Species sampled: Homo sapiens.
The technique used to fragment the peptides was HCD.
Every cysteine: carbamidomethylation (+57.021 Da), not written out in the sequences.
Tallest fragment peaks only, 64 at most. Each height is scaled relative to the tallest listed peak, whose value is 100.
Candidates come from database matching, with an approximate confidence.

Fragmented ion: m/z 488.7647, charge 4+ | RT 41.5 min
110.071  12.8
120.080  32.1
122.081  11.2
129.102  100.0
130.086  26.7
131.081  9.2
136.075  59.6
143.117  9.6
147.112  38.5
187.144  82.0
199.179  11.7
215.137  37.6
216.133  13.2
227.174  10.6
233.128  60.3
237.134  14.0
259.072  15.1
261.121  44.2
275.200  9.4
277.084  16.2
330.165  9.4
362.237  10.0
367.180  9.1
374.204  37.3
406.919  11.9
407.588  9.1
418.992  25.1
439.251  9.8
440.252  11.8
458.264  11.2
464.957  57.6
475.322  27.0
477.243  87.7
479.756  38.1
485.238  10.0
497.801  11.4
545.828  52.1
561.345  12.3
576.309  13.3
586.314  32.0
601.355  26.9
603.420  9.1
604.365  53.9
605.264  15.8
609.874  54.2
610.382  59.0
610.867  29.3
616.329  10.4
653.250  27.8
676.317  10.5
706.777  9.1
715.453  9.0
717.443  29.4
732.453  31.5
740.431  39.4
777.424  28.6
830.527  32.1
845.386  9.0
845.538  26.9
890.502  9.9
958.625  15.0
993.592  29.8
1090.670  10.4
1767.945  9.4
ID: KTLDQM(+15.99)EPYLIELSKK
How sure: confident
Other contenders: none in contention
Mods: oxidation on M6
Mass error: -2.0 ppm
From protein: Diphthine--ammonia ligase (DPH6, Q7L8W6)
Species: Homo sapiens
Residues the ladder does not order: K1-D4, S14-K15
Fragment annotation: y1 +K (147.112), y3 +SK (362.237), y4 +L (475.322), y5 +E (604.365), y6 +I (717.443), y7 +L (830.527), y8 +Y (993.592), y9 +P (1090.670), y9 2+ (545.828), b4 (458.264), b5 +Q (586.314), b6 2+ +M(+15.99) (367.180), y1-H2O (129.102), y1-NH3 (130.086), y10-H2O 2+ (601.355), b4-H2O (440.252), b7-NH3 (845.386), int. TLD (330.165), int. PYL (374.204), int. PYLIE (616.329), immonium Y (136.075)